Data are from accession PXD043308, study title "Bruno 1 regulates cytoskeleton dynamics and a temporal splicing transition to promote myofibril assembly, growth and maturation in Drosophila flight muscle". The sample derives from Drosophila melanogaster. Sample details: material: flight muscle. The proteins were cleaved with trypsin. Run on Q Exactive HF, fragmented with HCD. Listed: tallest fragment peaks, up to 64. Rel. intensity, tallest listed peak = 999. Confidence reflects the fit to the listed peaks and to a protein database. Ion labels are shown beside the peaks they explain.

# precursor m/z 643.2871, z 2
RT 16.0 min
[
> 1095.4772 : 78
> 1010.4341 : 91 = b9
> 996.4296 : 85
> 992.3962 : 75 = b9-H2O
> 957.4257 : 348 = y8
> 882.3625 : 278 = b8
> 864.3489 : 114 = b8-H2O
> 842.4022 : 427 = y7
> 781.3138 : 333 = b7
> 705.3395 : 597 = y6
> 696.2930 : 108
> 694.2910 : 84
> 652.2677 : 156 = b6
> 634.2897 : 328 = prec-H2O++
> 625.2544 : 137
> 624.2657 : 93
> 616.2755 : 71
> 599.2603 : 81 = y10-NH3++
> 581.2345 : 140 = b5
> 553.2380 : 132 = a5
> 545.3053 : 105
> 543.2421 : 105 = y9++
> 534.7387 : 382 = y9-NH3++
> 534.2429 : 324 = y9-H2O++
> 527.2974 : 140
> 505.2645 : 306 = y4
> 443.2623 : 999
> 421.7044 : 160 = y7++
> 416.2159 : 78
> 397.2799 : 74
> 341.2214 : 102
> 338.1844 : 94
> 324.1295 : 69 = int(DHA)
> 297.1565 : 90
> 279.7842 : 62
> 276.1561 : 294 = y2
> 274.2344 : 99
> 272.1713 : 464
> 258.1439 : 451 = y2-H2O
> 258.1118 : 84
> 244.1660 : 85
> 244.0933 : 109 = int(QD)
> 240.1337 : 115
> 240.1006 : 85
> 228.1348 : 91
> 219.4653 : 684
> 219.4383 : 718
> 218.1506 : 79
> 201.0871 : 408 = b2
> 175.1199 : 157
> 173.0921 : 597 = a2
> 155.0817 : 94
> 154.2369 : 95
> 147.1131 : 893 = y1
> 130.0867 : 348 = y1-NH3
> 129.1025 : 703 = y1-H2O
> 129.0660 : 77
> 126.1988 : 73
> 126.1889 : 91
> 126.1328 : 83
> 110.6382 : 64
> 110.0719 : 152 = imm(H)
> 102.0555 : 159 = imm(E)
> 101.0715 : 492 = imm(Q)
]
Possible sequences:
  AEQDHAQ[Deamidated]TQEK - 0.99
PTMs: deamidation on Q7
Formula: C51H80N16O23
Calculated monoisotopic mass: 1284.5582 Da
Error: +1.1 ppm
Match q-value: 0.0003
Precursor neutral mass: 1284.560 Da
Residues whose order the peaks leave open: A1-E2